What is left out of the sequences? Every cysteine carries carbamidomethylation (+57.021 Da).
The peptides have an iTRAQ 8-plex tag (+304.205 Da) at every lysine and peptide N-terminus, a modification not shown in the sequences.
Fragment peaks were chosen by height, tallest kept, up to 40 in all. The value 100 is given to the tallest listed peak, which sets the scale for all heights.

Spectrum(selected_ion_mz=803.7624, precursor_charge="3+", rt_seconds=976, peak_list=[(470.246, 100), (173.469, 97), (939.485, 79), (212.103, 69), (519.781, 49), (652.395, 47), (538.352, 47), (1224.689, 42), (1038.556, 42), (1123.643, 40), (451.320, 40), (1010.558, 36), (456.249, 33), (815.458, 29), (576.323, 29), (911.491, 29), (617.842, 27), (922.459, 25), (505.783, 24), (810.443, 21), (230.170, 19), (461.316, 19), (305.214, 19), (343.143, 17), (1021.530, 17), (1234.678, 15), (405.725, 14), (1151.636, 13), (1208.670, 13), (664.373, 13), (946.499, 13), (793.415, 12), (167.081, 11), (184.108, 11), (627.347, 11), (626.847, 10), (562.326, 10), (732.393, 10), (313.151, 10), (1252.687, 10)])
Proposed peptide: RGYEEVITPNMYNSK
Confidence: firm
Mods: only the fixed ones
Molecular formula: C92[13C]14H169N27[15N]2O32S
Calculated mass: 2408.2620 Da
Intensity explained: 82%
Bond coverage: 11 of 14
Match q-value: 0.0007
Source protein: Threonine--tRNA ligase, cytoplasmic (THS1, P04801)
Position in protein: 374-388
Protein's organism: Saccharomyces cerevisiae
Residues the ladder does not order: G2-E4, P9-N10
Ion assignments:
int. PN-28: 184.108
int. PN: 212.103
cleaved tag: 305.214
int. TPN: 313.151
int. PNM: 343.143
b4^2+: 405.725
y1: 451.320
b1: 461.316
b5^2+: 470.246
b6^2+: 519.781
y2: 538.352
b7^2+: 576.323
b8-18^2+: 617.842
b8^2+: 626.847
b8^2+ isotope: 627.347
y3: 652.395
b3-17: 664.373
b10^2+: 732.393
b4-17: 793.415
b4: 810.443
y4: 815.458
a5: 911.491
b5-17: 922.459
b5: 939.485
y5: 946.499
a6: 1010.558
b6-17: 1021.530
b6: 1038.556
a7: 1123.643
b7: 1151.636
a8: 1224.689
b8-18: 1234.678
b8: 1252.687

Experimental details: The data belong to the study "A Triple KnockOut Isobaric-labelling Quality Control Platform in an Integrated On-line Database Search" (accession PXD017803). Organism of origin: Saccharomyces cerevisiae. The peptides result from digestion with trypsin. Acquired with HCD fragmentation.